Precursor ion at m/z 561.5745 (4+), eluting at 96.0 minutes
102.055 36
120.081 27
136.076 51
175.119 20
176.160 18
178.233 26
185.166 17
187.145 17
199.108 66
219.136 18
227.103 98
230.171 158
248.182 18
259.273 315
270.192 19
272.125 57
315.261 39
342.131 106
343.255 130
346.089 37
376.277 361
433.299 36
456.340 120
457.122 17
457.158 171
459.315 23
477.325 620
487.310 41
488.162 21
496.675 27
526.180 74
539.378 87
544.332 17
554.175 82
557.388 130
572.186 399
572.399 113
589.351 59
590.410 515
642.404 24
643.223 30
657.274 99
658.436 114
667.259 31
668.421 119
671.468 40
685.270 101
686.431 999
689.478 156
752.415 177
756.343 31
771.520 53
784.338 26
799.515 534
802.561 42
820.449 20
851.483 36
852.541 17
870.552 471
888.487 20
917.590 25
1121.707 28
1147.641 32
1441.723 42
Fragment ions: [(376.277, "y1 +K[+229.1629]"), (477.325, "y2 +T"), (590.410, "y3 +L"), (689.478, "y4 +V"), (802.561, "y5 +L"), (917.590, "y6 +D"), (1147.641, "y8 +DD"), (343.255, "b1 +[+229.1629]-I"), (456.340, "b2 +I"), (557.388, "b3 +T"), (686.431, "b4 +E"), (799.515, "b5 +L"), (870.552, "b6 +A"), (1441.723, "b11"), (459.315, "y2-H2O"), (572.399, "y3-H2O"), (671.468, "y4-H2O"), (539.378, "b3-H2O"), (668.421, "b4-H2O"), (852.541, "b6-H2O"), (315.261, "a1"), (658.436, "a4"), (771.520, "a5"), (199.108, "internal PE-CO"), (227.103, "internal PE"), (342.131, "internal PED"), (346.089, "internal DDD"), (457.158, "internal PEDD"), (572.186, "internal PEDDD"), (685.270, "internal PEDDDL"), (102.055, "imm E"), (230.171, "whole tag")]
Rank 1: [+229.1629]-IITELAPEDDDLVLTK[+229.1629]
Est. probability: 99%
Mass error: -1.1 ppm; Backbone bonds with an ion: 13 of 15; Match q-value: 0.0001; Protein match: Isochorismatase (dhbB, P45743); Protein's organism: Bacillus subtilis

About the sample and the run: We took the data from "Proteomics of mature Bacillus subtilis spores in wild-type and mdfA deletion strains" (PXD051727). The sample was taken from Bacillus subtilis PY79. Experimental condition: strain: PY79; material: mature spores; extract: high pH reversed-phase peptide fraction; fraction: 3. The protease used was trypsin. The mass spectrometer used for acquisition was Orbitrap Fusion.